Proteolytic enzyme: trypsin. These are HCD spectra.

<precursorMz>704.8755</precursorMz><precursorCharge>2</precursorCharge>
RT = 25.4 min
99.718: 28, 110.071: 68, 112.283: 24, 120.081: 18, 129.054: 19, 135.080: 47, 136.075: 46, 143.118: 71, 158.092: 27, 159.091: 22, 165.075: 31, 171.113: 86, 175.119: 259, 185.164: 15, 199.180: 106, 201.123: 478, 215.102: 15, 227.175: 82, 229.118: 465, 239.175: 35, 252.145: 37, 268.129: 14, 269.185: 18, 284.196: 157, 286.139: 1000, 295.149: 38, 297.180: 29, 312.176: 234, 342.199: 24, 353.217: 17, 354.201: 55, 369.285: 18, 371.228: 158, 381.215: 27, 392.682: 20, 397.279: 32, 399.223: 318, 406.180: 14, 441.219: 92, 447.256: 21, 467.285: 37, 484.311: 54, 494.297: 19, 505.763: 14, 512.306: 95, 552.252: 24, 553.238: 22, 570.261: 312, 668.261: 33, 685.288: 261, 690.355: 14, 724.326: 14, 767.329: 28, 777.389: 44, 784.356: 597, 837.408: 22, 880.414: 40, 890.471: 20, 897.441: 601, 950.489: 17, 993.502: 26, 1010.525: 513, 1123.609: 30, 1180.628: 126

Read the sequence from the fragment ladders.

A precursor at m/z 704.8755 with charge 2+ means a neutral mass of 1407.736 Da.

y series, C-terminal residue first, counted from water plus a proton (19.018):
y1 175.119: +156.101 = R
y2 312.176: +137.057 = H
y3 441.219: +129.043 = E
y4 570.261: +129.042 = E
y5 685.288: +115.027 = D
y6 784.356: +99.068 = V
y7 897.441: +113.085 = L/I
y8 1010.525: +113.084 = L/I
y9 1123.609: +113.084 = L/I
y10 1180.628: +57.019 = G
MH+ exceeds the last y ion by 228.12, corresponding to possibly D + L/I, or E + V (order not shown)

Reading from the N-terminal end, the b series starts at a proton (1.007):
b2 229.118: +228.111 = possibly D + L/I, or E + V, or M + P (order not shown)
b3 286.139: +57.021 = G
b4 399.223: +113.084 = L/I
b5 512.306: +113.083 = L/I

That gives [228.111 Da]GLLLVDEEHR; these steps do not settle the rest. Leu and Ile weigh the same, so both are written L.

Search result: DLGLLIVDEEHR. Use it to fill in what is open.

Gap 228.111 -> DL (228.111)
The peptide's calculated mass is 1407.736 Da.

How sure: 0.99
Fragment annotation: 110.071 H immonium; 143.118 internal LG-CO; 158.092 y1-NH3; 171.113 internal LG; 175.119 y1; 199.180 internal LL-CO; 201.123 a2; 215.102 internal VD; 227.175 internal LL; 229.118 b2; 268.129 b3-H2O; 284.196 internal LGL; 286.139 b3; 295.149 y2-NH3; 312.176 y2; 371.228 a4; 381.215 b4-H2O; 392.682 y6^2; 397.279 internal LGLL; 399.223 b4; 441.219 y3; 484.311 a5; 494.297 b5-H2O; 505.763 y8^2; 512.306 b5; 552.252 y4-H2O; 553.238 y4-NH3; 570.261 y4; 668.261 y5-NH3; 685.288 y5; 767.329 y6-NH3; 784.356 y6; 880.414 y7-NH3; 897.441 y7; 993.502 y8-NH3; 1010.525 y8; 1123.609 y9; 1180.628 y10